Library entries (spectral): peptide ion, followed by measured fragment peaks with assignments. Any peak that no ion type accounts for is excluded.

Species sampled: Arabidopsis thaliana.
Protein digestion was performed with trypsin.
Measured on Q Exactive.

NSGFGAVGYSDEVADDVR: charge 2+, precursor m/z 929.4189
(120.081) 33 imm. F
(136.075) 33 imm. Y
(175.118) 22 y1
(202.082) 30 b2
(228.134) 18 internal GAV
(259.104) 23 b3
(274.186) 53 y2
(389.211) 12 y3
(516.215) 16 b6-18
(517.202) 15 b6-17
(616.272) 11 b7-17
(803.377) 12 y7
(1005.441) 29 y9
(1168.498) 15 y10
(1225.528) 100 y11
(1324.600) 27 y12
(1452.667) 25 y14
P(correct): 99%

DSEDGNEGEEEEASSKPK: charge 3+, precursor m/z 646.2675
(102.055) 68 imm. E
(129.102) 16 y1-18
(172.071) 8 internal GN
(175.070) 100 a2
(185.055) 28 b2-18
(199.070) 16 internal SE-18
(203.065) 57 b2
(217.080) 17 internal SE
(244.164) 56 y2
(259.090) 12 internal EE
(314.096) 32 b3-18
(332.105) 10 b3
(416.137) 10 internal EDGN
(459.288) 9 y4
(546.320) 25 y5
(595.775) 12 y11^2+
(596.276) 14 y11^2+ isotope
(617.359) 20 y6
(651.295) 12 y12-18^2+
(660.293) 14 y12^2+
(745.829) 38 y14^2+
(746.415) 8 y7
(794.331) 12 y15-18^2+
(794.830) 15 y15-17^2+
(803.343) 59 y15^2+
(858.857) 19 y16-18^2+
(867.861) 25 y16^2+
(875.448) 16 y8
(1004.489) 20 y9
(1005.477) 11 y9 isotope
(1133.506) 9 y10
(1190.550) 22 y11
P(correct): 99%